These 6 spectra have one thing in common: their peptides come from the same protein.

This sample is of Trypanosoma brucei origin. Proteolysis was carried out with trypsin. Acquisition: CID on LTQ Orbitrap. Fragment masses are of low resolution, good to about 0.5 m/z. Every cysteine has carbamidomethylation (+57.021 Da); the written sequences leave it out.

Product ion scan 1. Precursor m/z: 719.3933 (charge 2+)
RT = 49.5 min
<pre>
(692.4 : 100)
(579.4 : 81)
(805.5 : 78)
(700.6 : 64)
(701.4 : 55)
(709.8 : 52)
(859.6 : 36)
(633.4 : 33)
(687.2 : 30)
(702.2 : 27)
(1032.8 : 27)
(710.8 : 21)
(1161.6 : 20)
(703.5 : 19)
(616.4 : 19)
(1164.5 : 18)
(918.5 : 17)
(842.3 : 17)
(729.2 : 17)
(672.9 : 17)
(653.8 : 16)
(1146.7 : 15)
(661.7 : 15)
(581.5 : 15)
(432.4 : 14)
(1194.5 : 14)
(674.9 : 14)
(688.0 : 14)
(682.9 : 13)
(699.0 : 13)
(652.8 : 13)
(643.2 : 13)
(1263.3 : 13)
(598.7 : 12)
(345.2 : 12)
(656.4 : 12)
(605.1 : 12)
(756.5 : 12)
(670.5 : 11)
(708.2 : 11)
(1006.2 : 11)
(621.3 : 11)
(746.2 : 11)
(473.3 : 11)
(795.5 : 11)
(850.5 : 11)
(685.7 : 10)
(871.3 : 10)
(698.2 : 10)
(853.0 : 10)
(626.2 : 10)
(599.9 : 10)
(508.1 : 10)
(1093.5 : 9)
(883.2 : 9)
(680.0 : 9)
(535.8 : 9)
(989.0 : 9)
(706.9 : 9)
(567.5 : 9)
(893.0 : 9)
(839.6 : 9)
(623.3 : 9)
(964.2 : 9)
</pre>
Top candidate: YLENLLIM[+15.9949]SAVR
Certainty: near certain
Marked peaks:
<pre>
(692.4 : 100) = y6+
(579.4 : 81) = y5+
(805.5 : 78) = y7+
(700.6 : 64) = n/a
(701.4 : 55) = n/a
(709.8 : 52) = n/a
(859.6 : 36) = b7+
(633.4 : 33) = b5+
(687.2 : 30) = n/a
(702.2 : 27) = n/a
(1032.8 : 27) = y9+
(710.8 : 21) = n/a
(1161.6 : 20) = y10+
(703.5 : 19) = n/a
(616.4 : 19) = b5-NH3+
(1164.5 : 18) = b10+
(918.5 : 17) = y8+
(842.3 : 17) = n/a
(729.2 : 17) = n/a
(672.9 : 17) = n/a
(653.8 : 16) = n/a
(1146.7 : 15) = b10-H2O+
(661.7 : 15) = n/a
(581.5 : 15) = y10++
(432.4 : 14) = y4+
(1194.5 : 14) = n/a
(674.9 : 14) = n/a
(688.0 : 14) = n/a
(682.9 : 13) = n/a
(699.0 : 13) = n/a
(652.8 : 13) = n/a
(643.2 : 13) = n/a
(1263.3 : 13) = n/a
(598.7 : 12) = n/a
(345.2 : 12) = y3+
(656.4 : 12) = n/a
(605.1 : 12) = n/a
(756.5 : 12) = n/a
(670.5 : 11) = n/a
(708.2 : 11) = n/a
(1006.2 : 11) = n/a
(621.3 : 11) = n/a
(746.2 : 11) = n/a
(473.3 : 11) = n/a
(795.5 : 11) = n/a
(850.5 : 11) = n/a
(685.7 : 10) = n/a
(871.3 : 10) = n/a
(698.2 : 10) = n/a
(853.0 : 10) = n/a
(626.2 : 10) = n/a
(599.9 : 10) = n/a
(508.1 : 10) = n/a
(1093.5 : 9) = b9+
(883.2 : 9) = n/a
(680.0 : 9) = n/a
(535.8 : 9) = n/a
(989.0 : 9) = n/a
(706.9 : 9) = n/a
(567.5 : 9) = n/a
(893.0 : 9) = n/a
(839.6 : 9) = n/a
(623.3 : 9) = n/a
(964.2 : 9) = n/a
</pre>

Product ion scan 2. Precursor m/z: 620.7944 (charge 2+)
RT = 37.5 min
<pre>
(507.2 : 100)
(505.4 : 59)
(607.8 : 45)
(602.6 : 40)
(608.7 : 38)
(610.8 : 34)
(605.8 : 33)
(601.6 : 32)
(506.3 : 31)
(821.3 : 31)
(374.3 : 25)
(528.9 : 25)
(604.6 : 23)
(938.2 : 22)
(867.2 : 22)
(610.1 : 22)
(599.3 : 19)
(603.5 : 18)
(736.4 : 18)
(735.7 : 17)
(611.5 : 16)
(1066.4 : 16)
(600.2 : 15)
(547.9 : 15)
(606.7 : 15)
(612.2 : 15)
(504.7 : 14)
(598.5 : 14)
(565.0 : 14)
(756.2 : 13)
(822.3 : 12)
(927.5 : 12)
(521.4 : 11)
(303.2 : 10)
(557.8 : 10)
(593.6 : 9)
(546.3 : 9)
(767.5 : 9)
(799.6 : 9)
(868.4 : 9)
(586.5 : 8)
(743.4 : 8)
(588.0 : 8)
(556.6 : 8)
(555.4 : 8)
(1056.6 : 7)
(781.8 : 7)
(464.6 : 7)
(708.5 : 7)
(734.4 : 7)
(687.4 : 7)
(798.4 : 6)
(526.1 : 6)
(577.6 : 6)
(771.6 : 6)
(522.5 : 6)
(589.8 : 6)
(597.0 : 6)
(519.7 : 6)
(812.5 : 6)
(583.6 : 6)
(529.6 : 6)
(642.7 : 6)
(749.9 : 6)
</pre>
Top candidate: AIECYVMAQR
Certainty: near certain
Marked peaks:
<pre>
(507.2 : 100) = n/a
(505.4 : 59) = y4+
(607.8 : 45) = n/a
(602.6 : 40) = n/a
(608.7 : 38) = n/a
(610.8 : 34) = n/a
(605.8 : 33) = n/a
(601.6 : 32) = n/a
(506.3 : 31) = n/a
(821.3 : 31) = n/a
(374.3 : 25) = y3+
(528.9 : 25) = y8++
(604.6 : 23) = y5+
(938.2 : 22) = n/a
(867.2 : 22) = n/a
(610.1 : 22) = n/a
(599.3 : 19) = n/a
(603.5 : 18) = n/a
(736.4 : 18) = b6+
(735.7 : 17) = n/a
(611.5 : 16) = n/a
(1066.4 : 16) = b9+
(600.2 : 15) = n/a
(547.9 : 15) = n/a
(606.7 : 15) = n/a
(612.2 : 15) = precursor-H2O++
(504.7 : 14) = n/a
(598.5 : 14) = n/a
(565.0 : 14) = n/a
(756.2 : 13) = n/a
(822.3 : 12) = n/a
(927.5 : 12) = y7+
(521.4 : 11) = n/a
(303.2 : 10) = y2+
(557.8 : 10) = n/a
(593.6 : 9) = n/a
(546.3 : 9) = n/a
(767.5 : 9) = y6+
(799.6 : 9) = n/a
(868.4 : 9) = n/a
(586.5 : 8) = y5-H2O+
(743.4 : 8) = n/a
(588.0 : 8) = n/a
(556.6 : 8) = n/a
(555.4 : 8) = n/a
(1056.6 : 7) = y8+
(781.8 : 7) = n/a
(464.6 : 7) = n/a
(708.5 : 7) = a6+
(734.4 : 7) = n/a
(687.4 : 7) = n/a
(798.4 : 6) = n/a
(526.1 : 6) = n/a
(577.6 : 6) = n/a
(771.6 : 6) = n/a
(522.5 : 6) = n/a
(589.8 : 6) = n/a
(597.0 : 6) = n/a
(519.7 : 6) = n/a
(812.5 : 6) = n/a
(583.6 : 6) = n/a
(529.6 : 6) = n/a
(642.7 : 6) = n/a
(749.9 : 6) = n/a
</pre>

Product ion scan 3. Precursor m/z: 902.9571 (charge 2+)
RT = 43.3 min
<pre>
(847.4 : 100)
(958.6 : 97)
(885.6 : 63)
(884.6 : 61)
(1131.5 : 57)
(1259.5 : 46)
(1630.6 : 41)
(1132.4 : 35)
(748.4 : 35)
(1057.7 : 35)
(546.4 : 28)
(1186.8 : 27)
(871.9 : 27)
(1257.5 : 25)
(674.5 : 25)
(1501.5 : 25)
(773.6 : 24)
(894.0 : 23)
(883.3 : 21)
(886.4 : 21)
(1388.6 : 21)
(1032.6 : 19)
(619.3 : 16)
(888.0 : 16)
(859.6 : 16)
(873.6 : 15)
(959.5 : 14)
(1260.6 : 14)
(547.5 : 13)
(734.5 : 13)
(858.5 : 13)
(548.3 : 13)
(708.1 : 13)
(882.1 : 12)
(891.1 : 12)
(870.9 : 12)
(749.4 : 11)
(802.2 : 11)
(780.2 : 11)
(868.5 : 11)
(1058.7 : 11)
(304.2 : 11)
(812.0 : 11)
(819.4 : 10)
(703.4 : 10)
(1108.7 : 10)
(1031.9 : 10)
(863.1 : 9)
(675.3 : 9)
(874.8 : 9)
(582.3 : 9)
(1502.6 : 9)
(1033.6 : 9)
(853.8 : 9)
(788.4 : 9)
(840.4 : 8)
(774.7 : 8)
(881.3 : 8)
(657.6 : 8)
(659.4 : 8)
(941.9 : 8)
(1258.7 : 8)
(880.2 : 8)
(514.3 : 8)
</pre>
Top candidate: YIEAAAEVGQVQELER
Certainty: near certain
Marked peaks:
<pre>
(847.4 : 100) = b8+
(958.6 : 97) = y8+
(885.6 : 63) = n/a
(884.6 : 61) = n/a
(1131.5 : 57) = b11+
(1259.5 : 46) = b12+
(1630.6 : 41) = b15+
(1132.4 : 35) = b11+ iso1
(748.4 : 35) = b7+
(1057.7 : 35) = y9+
(546.4 : 28) = y4+
(1186.8 : 27) = y10+
(871.9 : 27) = n/a
(1257.5 : 25) = y11+
(674.5 : 25) = y5+
(1501.5 : 25) = n/a
(773.6 : 24) = y6+
(894.0 : 23) = precursor-H2O++
(883.3 : 21) = n/a
(886.4 : 21) = n/a
(1388.6 : 21) = b13+
(1032.6 : 19) = b10+
(619.3 : 16) = b6+
(888.0 : 16) = n/a
(859.6 : 16) = n/a
(873.6 : 15) = n/a
(959.5 : 14) = y8+ iso1
(1260.6 : 14) = b12+ iso1
(547.5 : 13) = y4+ iso1
(734.5 : 13) = n/a
(858.5 : 13) = n/a
(548.3 : 13) = n/a
(708.1 : 13) = n/a
(882.1 : 12) = n/a
(891.1 : 12) = n/a
(870.9 : 12) = n/a
(749.4 : 11) = b7+ iso1
(802.2 : 11) = n/a
(780.2 : 11) = n/a
(868.5 : 11) = n/a
(1058.7 : 11) = y9+ iso1
(304.2 : 11) = y2+
(812.0 : 11) = n/a
(819.4 : 10) = n/a
(703.4 : 10) = n/a
(1108.7 : 10) = n/a
(1031.9 : 10) = n/a
(863.1 : 9) = n/a
(675.3 : 9) = y5+ iso1
(874.8 : 9) = n/a
(582.3 : 9) = n/a
(1502.6 : 9) = n/a
(1033.6 : 9) = b10+ iso1
(853.8 : 9) = n/a
(788.4 : 9) = n/a
(840.4 : 8) = n/a
(774.7 : 8) = y6+ iso1
(881.3 : 8) = n/a
(657.6 : 8) = n/a
(659.4 : 8) = n/a
(941.9 : 8) = n/a
(1258.7 : 8) = y11+ iso1
(880.2 : 8) = n/a
(514.3 : 8) = n/a
</pre>

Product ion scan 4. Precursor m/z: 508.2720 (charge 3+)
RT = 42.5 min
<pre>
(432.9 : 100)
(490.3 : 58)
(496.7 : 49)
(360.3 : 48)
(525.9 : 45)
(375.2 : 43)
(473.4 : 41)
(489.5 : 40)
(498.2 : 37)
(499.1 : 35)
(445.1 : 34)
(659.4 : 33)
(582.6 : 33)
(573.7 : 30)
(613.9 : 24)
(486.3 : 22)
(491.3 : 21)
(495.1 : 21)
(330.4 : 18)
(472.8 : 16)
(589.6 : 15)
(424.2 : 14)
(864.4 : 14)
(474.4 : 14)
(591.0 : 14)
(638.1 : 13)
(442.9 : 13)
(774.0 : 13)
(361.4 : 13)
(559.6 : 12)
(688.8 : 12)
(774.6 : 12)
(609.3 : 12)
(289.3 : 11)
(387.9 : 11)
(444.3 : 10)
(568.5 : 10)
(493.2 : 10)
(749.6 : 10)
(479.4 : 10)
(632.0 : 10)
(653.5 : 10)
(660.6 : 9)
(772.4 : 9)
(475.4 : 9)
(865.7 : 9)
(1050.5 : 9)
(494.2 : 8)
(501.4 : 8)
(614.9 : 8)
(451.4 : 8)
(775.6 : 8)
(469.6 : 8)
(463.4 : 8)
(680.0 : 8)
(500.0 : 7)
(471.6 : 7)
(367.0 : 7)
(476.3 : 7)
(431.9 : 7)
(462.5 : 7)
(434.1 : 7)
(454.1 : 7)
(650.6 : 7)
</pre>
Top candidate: VLHVGNEDWLAAAK
Certainty: near certain
Marked peaks:
<pre>
(432.9 : 100) = b8++
(490.3 : 58) = n/a
(496.7 : 49) = n/a
(360.3 : 48) = y4+
(525.9 : 45) = b9++
(375.2 : 43) = b7++
(473.4 : 41) = y5+
(489.5 : 40) = n/a
(498.2 : 37) = n/a
(499.1 : 35) = n/a
(445.1 : 34) = n/a
(659.4 : 33) = y6+
(582.6 : 33) = b10++
(573.7 : 30) = n/a
(613.9 : 24) = n/a
(486.3 : 22) = n/a
(491.3 : 21) = n/a
(495.1 : 21) = n/a
(330.4 : 18) = y6++
(472.8 : 16) = n/a
(589.6 : 15) = n/a
(424.2 : 14) = n/a
(864.4 : 14) = b8+
(474.4 : 14) = y5+ iso1
(591.0 : 14) = n/a
(638.1 : 13) = n/a
(442.9 : 13) = n/a
(774.0 : 13) = n/a
(361.4 : 13) = y4+ iso1
(559.6 : 12) = n/a
(688.8 : 12) = b13++
(774.6 : 12) = y7+
(609.3 : 12) = n/a
(289.3 : 11) = y3+
(387.9 : 11) = y7++
(444.3 : 10) = n/a
(568.5 : 10) = n/a
(493.2 : 10) = n/a
(749.6 : 10) = b7+
(479.4 : 10) = n/a
(632.0 : 10) = n/a
(653.5 : 10) = b12++
(660.6 : 9) = y6+ iso1
(772.4 : 9) = n/a
(475.4 : 9) = n/a
(865.7 : 9) = n/a
(1050.5 : 9) = b9+
(494.2 : 8) = n/a
(501.4 : 8) = n/a
(614.9 : 8) = n/a
(451.4 : 8) = n/a
(775.6 : 8) = n/a
(469.6 : 8) = n/a
(463.4 : 8) = n/a
(680.0 : 8) = b13-H2O++
(500.0 : 7) = n/a
(471.6 : 7) = n/a
(367.0 : 7) = n/a
(476.3 : 7) = n/a
(431.9 : 7) = n/a
(462.5 : 7) = n/a
(434.1 : 7) = n/a
(454.1 : 7) = n/a
(650.6 : 7) = n/a
</pre>

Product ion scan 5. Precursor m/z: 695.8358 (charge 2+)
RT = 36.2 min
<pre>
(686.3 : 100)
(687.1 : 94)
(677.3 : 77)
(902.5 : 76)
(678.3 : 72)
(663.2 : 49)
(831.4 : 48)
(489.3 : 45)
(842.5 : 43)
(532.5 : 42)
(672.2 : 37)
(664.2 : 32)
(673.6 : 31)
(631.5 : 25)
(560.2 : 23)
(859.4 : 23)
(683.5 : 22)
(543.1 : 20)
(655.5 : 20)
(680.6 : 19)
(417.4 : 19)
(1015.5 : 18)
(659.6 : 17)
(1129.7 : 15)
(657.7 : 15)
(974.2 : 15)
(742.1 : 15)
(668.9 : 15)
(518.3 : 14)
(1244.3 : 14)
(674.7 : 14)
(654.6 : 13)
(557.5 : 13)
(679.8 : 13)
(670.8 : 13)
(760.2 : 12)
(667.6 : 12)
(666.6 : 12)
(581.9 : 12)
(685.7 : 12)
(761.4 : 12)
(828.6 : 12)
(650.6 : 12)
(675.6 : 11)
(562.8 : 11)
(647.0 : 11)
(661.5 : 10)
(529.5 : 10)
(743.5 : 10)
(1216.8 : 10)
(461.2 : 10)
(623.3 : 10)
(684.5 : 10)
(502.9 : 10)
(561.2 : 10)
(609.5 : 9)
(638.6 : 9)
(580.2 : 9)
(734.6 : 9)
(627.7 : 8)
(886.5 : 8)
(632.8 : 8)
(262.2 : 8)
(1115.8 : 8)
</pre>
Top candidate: M[+15.9949]NNLAEAVDAAQK
Certainty: near certain
Marked peaks:
<pre>
(686.3 : 100) = n/a
(687.1 : 94) = n/a
(677.3 : 77) = n/a
(902.5 : 76) = y9+
(678.3 : 72) = n/a
(663.2 : 49) = n/a
(831.4 : 48) = y8+
(489.3 : 45) = b4+
(842.5 : 43) = b8-NH3+
(532.5 : 42) = y5+
(672.2 : 37) = n/a
(664.2 : 32) = n/a
(673.6 : 31) = n/a
(631.5 : 25) = y6+
(560.2 : 23) = b5+
(859.4 : 23) = b8+
(683.5 : 22) = n/a
(543.1 : 20) = b5-NH3+
(655.5 : 20) = n/a
(680.6 : 19) = n/a
(417.4 : 19) = y4+
(1015.5 : 18) = y10+
(659.6 : 17) = n/a
(1129.7 : 15) = y11+
(657.7 : 15) = n/a
(974.2 : 15) = n/a
(742.1 : 15) = n/a
(668.9 : 15) = n/a
(518.3 : 14) = n/a
(1244.3 : 14) = n/a
(674.7 : 14) = n/a
(654.6 : 13) = n/a
(557.5 : 13) = n/a
(679.8 : 13) = n/a
(670.8 : 13) = n/a
(760.2 : 12) = b7+
(667.6 : 12) = n/a
(666.6 : 12) = n/a
(581.9 : 12) = n/a
(685.7 : 12) = n/a
(761.4 : 12) = n/a
(828.6 : 12) = n/a
(650.6 : 12) = n/a
(675.6 : 11) = n/a
(562.8 : 11) = n/a
(647.0 : 11) = n/a
(661.5 : 10) = n/a
(529.5 : 10) = n/a
(743.5 : 10) = n/a
(1216.8 : 10) = n/a
(461.2 : 10) = a4+
(623.3 : 10) = n/a
(684.5 : 10) = n/a
(502.9 : 10) = n/a
(561.2 : 10) = b5+ iso1
(609.5 : 9) = n/a
(638.6 : 9) = n/a
(580.2 : 9) = n/a
(734.6 : 9) = n/a
(627.7 : 8) = n/a
(886.5 : 8) = n/a
(632.8 : 8) = n/a
(262.2 : 8) = b2+
(1115.8 : 8) = n/a
</pre>

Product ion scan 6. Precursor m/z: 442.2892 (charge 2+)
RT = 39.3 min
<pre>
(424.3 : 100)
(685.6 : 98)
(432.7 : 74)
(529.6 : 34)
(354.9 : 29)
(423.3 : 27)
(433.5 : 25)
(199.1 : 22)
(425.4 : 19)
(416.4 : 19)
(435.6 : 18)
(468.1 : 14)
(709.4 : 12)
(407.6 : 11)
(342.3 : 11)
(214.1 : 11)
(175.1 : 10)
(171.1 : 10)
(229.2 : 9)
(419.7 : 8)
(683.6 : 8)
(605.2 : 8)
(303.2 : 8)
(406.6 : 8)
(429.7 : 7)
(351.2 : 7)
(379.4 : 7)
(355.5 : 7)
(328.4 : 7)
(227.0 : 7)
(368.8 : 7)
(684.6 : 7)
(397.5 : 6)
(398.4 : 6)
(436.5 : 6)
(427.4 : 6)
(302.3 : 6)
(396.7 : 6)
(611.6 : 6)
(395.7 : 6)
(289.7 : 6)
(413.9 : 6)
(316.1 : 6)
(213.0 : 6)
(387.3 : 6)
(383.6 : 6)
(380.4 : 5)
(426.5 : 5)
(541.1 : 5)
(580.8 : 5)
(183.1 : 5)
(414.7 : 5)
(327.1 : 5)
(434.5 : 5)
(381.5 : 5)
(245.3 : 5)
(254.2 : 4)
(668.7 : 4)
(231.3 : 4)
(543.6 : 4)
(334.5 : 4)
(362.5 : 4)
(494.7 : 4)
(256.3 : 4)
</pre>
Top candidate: VVGVLLQR
Certainty: near certain
Marked peaks:
<pre>
(424.3 : 100) = n/a
(685.6 : 98) = y6+
(432.7 : 74) = n/a
(529.6 : 34) = y4+
(354.9 : 29) = n/a
(423.3 : 27) = n/a
(433.5 : 25) = n/a
(199.1 : 22) = b2+
(425.4 : 19) = n/a
(416.4 : 19) = y3+
(435.6 : 18) = n/a
(468.1 : 14) = b5+
(709.4 : 12) = b7+
(407.6 : 11) = n/a
(342.3 : 11) = n/a
(214.1 : 11) = n/a
(175.1 : 10) = y1+
(171.1 : 10) = a2+
(229.2 : 9) = n/a
(419.7 : 8) = n/a
(683.6 : 8) = n/a
(605.2 : 8) = n/a
(303.2 : 8) = y2+
(406.6 : 8) = n/a
(429.7 : 7) = n/a
(351.2 : 7) = n/a
(379.4 : 7) = n/a
(355.5 : 7) = n/a
(328.4 : 7) = n/a
(227.0 : 7) = n/a
(368.8 : 7) = n/a
(684.6 : 7) = n/a
(397.5 : 6) = n/a
(398.4 : 6) = n/a
(436.5 : 6) = n/a
(427.4 : 6) = n/a
(302.3 : 6) = n/a
(396.7 : 6) = n/a
(611.6 : 6) = n/a
(395.7 : 6) = n/a
(289.7 : 6) = n/a
(413.9 : 6) = n/a
(316.1 : 6) = n/a
(213.0 : 6) = n/a
(387.3 : 6) = n/a
(383.6 : 6) = n/a
(380.4 : 5) = n/a
(426.5 : 5) = n/a
(541.1 : 5) = n/a
(580.8 : 5) = n/a
(183.1 : 5) = n/a
(414.7 : 5) = n/a
(327.1 : 5) = n/a
(434.5 : 5) = n/a
(381.5 : 5) = n/a
(245.3 : 5) = n/a
(254.2 : 4) = n/a
(668.7 : 4) = n/a
(231.3 : 4) = n/a
(543.6 : 4) = n/a
(334.5 : 4) = n/a
(362.5 : 4) = n/a
(494.7 : 4) = n/a
(256.3 : 4) = b3+
</pre>

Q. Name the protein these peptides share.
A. Clathrin heavy chain (Tb10.70.0830, Q38B01).